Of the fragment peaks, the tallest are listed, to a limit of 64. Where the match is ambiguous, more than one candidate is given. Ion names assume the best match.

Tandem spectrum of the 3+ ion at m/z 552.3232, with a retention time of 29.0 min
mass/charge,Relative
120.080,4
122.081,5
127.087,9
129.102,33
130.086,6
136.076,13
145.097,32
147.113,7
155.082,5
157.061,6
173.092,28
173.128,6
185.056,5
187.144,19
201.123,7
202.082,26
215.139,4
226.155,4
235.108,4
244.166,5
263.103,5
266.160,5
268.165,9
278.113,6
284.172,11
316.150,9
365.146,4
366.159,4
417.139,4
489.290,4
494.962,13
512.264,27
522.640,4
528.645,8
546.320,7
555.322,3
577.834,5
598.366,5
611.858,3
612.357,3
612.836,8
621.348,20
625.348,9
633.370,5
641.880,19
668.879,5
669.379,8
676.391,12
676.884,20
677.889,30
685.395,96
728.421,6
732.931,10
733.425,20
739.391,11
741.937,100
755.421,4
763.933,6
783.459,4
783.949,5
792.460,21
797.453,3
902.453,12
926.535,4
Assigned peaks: [(147.113, "y1 +K"), (926.535, "y7"), (598.366, "y9²⁺ +IR"), (641.880, "y10²⁺ +S"), (685.395, "y11²⁺ +S"), (741.937, "y12²⁺ +L"), (494.962, "y12³⁺"), (792.460, "y13²⁺ +T"), (528.645, "y13³⁺"), (173.092, "b2 +AT"), (129.102, "y1-H2O"), (130.086, "y1-NH3"), (633.370, "y10-NH3²⁺"), (676.391, "y11-H2O²⁺"), (676.884, "y11-NH3²⁺"), (732.931, "y12-H2O²⁺"), (733.425, "y12-NH3²⁺"), (783.459, "y13-H2O²⁺"), (783.949, "y13-NH3²⁺"), (155.082, "b2-H2O"), (268.165, "b3-H2O"), (625.348, "b11-NH3²⁺"), (145.097, "a2"), (546.320, "precursor-H2O³⁺"), (173.128, "int LS-CO"), (187.144, "int TL-CO"), (201.123, "int LS"), (215.139, "int TL")]
Peptide: ATLSSIRHMIRKNK, probability 0.99
Mods: none
Elemental formula: C70H127N25O19S
Mass error: +1.0 ppm
Intensity explained: 64%
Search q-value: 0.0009

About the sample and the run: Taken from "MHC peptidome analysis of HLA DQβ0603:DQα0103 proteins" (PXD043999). The material is from Homo sapiens. Sample details: material: EBV-transformed B cell line, HLA-DQ peptidome. Undigested sample; no protease applied. Measured on Q Exactive (HCD).